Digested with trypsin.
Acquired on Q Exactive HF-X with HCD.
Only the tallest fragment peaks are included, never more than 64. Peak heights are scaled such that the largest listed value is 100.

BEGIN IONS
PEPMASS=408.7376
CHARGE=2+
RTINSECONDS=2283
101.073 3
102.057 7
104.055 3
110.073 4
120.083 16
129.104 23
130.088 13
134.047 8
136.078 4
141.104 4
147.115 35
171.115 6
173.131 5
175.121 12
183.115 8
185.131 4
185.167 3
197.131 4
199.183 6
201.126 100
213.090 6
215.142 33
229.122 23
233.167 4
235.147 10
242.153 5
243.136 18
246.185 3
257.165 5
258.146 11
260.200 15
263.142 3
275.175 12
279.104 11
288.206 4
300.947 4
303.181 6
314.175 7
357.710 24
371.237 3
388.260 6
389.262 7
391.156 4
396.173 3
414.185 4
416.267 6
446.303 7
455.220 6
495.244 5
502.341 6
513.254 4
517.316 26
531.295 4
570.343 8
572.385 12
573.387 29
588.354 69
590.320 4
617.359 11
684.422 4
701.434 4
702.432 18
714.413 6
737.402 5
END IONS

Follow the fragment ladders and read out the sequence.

Precursor: m/z 408.7376; charge: 2+; neutral mass: 815.461 Da.

With water plus a proton (19.018) as the starting point, the y ladder from the C-terminus reads:
y1 175.121: +156.103 = R
y2 288.206: +113.085 = L/I
y3 416.267: +128.061 = Q
y4 517.316: +101.049 = T
y5 588.354: +71.038 = A
y6 701.434: +113.080 = L/I
Subtract the last y ion from the whole peptide (MH+): 115.03 = D

The peptide DLATQLR is the match, with a theoretical mass of 815.450 Da. These steps cannot tell L from I.

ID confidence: high, 99%
Annotated peaks: 175.121 is y1 | 288.206 is y2 | 416.267 is y3 | 517.316 is y4 | 588.354 is y5 | 701.434 is y6 | 229.122 is b2 | 570.343 is y5-18 | 201.126 is a2 | 101.073 is Q immonium